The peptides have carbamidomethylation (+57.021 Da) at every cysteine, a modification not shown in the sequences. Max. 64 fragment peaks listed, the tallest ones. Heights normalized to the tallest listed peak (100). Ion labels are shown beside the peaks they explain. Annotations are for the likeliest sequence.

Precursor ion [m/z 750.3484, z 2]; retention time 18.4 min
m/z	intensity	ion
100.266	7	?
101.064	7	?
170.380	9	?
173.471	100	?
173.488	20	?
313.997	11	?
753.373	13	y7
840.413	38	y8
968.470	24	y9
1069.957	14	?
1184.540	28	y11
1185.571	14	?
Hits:
* ESVSEQSSM[Oxidation]TALSK 90%
Modified residues: oxidation on M9 | Molecular formula: C59H102N16O27S | Theoretical neutral mass: 1498.6821 Da | Intensity explained: 36% | Backbone bonds with an ion: 4 of 13 | Measured neutral mass: 1498.682 Da

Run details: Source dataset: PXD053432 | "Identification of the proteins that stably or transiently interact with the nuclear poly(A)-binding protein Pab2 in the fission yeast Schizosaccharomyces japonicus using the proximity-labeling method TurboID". The biological source of the sample is Schizosaccharomyces japonicus. Conditions of this sample: material: vegetative cells; genotype: Pab2-TurboID fusion; treatment: bait: Pab2-TurboID proximity labeling; extract: streptavidin enrichment of biotinylated proteins. The proteins had been digested by trypsin. Data were collected with HCD fragmentation on Orbitrap Fusion.